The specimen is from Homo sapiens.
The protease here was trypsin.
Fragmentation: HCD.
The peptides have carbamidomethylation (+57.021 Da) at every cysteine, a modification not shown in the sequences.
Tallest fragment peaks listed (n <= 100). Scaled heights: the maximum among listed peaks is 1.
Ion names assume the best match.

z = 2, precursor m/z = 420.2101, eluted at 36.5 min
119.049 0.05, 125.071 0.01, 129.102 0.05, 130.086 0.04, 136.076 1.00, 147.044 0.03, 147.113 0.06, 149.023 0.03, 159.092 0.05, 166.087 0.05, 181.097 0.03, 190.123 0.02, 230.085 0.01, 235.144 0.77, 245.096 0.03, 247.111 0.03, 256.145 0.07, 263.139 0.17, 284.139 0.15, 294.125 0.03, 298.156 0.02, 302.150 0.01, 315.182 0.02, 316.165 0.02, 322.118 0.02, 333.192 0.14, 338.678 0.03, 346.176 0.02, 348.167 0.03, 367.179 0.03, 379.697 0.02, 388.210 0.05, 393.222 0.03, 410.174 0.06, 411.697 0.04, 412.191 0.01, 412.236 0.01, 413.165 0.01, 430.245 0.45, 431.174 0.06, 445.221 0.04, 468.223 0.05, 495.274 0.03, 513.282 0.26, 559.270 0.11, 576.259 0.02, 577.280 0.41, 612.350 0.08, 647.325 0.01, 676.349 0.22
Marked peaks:
147.113,y1 +K
333.192,y2 +W
430.245,y3 +P
577.280,y4 +M[+15.9949]
676.349,y5 +V
338.678,y5^2
263.139,b2 +YV
410.174,b3 +M[+15.9949]
129.102,y1-18
130.086,y1-17
315.182,y2-18
316.165,y2-17
412.236,y3-18
513.282,y4-64
559.270,y4-18
612.350,y5-64
346.176,b3-64
235.144,a2
388.210,precursor-64^2
411.697,precursor-17^2
245.096,internal-M[+15.9949]P
247.111,internal-VM[+15.9949]
256.145,internal-PW-28
284.139,internal-PW
431.174,internal-M[+15.9949]PW
136.076,Imm-Y
159.092,Imm-W
Top candidate: YVM[+15.9949]PWK
Confidence in the match: confident, 99%
Calculated monoisotopic mass: 838.4047 Da; Error: +1.1 ppm; Protein: Sperm-associated microtubule inner protein 10 (SPMIP10, Q6ZNM6); Organism: Homo sapiens; Residues whose order the peaks leave open: none